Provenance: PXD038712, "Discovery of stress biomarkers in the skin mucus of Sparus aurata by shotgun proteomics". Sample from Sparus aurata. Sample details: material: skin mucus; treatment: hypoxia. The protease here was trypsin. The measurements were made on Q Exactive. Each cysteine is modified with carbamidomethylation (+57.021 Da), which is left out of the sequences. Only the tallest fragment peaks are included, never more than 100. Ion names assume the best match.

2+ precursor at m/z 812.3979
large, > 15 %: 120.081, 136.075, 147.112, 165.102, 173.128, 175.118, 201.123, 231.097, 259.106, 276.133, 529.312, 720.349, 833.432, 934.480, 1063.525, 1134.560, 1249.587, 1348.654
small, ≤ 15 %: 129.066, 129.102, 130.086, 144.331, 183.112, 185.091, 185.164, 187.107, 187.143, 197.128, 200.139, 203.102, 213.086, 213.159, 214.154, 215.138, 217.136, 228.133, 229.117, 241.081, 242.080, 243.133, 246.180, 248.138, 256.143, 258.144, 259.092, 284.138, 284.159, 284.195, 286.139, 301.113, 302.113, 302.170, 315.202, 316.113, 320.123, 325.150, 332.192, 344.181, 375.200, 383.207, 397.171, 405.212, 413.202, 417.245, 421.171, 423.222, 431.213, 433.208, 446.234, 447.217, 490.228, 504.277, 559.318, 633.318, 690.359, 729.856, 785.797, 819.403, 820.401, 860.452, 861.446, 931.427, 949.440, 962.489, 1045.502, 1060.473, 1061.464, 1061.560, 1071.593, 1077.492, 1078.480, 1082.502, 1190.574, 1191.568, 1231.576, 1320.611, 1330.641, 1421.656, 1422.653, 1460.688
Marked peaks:
120.08 immonium F
173.13 int LS-CO
175.12 y1
183.11 int LS-H2O
187.14 int TL-CO
197.13 int TL-H2O
200.14 int QV-CO
201.12 int LS
203.10 int ET-CO
213.09 int ET-H2O
215.14 int TL
228.13 int QV
231.10 int ET
243.13 int LE
248.14 a2
259.11 b2-NH3
276.13 b2
284.16 int TLS-H2O
286.14 int VDA
302.17 int TLS
316.11 int DAE
344.18 int ETL
375.20 b3
417.25 y3
431.21 int ETLS
490.23 b4
504.28 y4
633.32 y5
720.35 y6
729.86 y13-H2O^2+
833.43 y7
934.48 y8
1063.53 y9
1134.56 y10
1231.58 y11-H2O
1249.59 y11
1330.64 y12-H2O
1348.65 y12
Best candidate: FQVDAETLSESLER (secure, 99%)
Modifications: none
Molecular formula: C69H110N18O27
Monoisotopic mass: 1622.7788 Da
Intensity explained: 60%
Cleavages seen: 11 of 13
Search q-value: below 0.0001
Protein: Envoplakin-like (LOC115575925, A0A671U1Y1)
Protein's organism: Sparus aurata